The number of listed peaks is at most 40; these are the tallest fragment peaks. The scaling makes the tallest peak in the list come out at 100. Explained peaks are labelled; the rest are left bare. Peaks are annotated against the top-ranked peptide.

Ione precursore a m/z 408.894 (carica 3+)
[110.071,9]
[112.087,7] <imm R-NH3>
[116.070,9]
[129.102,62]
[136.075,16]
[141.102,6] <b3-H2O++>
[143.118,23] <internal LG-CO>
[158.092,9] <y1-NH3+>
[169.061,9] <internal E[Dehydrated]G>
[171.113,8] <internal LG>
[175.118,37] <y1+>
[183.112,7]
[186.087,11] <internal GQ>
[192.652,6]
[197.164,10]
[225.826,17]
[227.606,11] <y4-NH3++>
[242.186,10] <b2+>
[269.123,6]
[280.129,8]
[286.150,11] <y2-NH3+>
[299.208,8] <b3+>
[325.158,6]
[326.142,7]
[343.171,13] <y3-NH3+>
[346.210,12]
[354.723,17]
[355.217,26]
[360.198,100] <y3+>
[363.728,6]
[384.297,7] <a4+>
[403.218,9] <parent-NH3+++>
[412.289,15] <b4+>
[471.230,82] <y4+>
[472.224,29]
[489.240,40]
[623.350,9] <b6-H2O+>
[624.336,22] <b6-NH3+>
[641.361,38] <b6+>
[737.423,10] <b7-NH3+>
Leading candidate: KLGINDIE[Dehydrated]GQR
ID confidence: more likely than not
Next best: KLGIND[Dehydrated]IEGQR (less likely)
Protein's organism: Homo sapiens
Observed mass: 1223.660 Da

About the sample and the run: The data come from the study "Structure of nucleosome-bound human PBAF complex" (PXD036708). Organism(s): Homo sapiens. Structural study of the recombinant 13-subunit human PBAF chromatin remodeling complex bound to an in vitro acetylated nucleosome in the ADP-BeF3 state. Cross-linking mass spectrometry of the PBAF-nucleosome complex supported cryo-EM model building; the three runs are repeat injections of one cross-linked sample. Conditions of this sample: strain: Expi293F; material: purified recombinant PBAF complex bound to acetylated nucleosome; treatment: DSS cross-linking with ADP-BeF3. Enzyme used for proteolysis: trypsin. Spectra from Q Exactive, fragmentation method HCD.